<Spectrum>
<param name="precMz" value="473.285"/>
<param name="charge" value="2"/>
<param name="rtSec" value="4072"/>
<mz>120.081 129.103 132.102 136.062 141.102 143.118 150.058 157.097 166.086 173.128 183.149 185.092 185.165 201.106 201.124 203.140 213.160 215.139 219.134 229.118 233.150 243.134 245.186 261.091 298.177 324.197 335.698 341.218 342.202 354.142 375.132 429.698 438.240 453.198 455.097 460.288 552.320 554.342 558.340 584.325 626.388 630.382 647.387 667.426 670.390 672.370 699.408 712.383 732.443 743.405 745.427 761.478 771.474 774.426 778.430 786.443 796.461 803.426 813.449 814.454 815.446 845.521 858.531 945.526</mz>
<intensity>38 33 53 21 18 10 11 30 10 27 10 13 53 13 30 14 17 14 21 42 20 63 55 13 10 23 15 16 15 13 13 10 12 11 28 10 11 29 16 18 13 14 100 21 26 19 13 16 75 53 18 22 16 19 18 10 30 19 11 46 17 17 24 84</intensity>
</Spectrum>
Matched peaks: y1 at 132.10, y2 at 233.15, y7 at 761.48, y8 at 858.53, b2 at 185.09, b3 at 298.18, b6 at 626.39, y2-H2O at 215.14, y6-H2O at 630.38, b8-H2O at 796.46, a2 at 157.10
Call: SPLKLSSTL
Confidence in the match: 70%
Could also be: SPLTKSISL 25%

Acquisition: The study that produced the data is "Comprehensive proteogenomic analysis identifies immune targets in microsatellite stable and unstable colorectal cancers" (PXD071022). Taxon: Homo sapiens. Conditions of this sample: material: primary tumor tissue (colon); clinical group: gastrointestinal stromal tumor; extract: HLA class I peptides (W6/32 immunoprecipitation). Enzyme: none (no digestion step). Run on Orbitrap Ascend.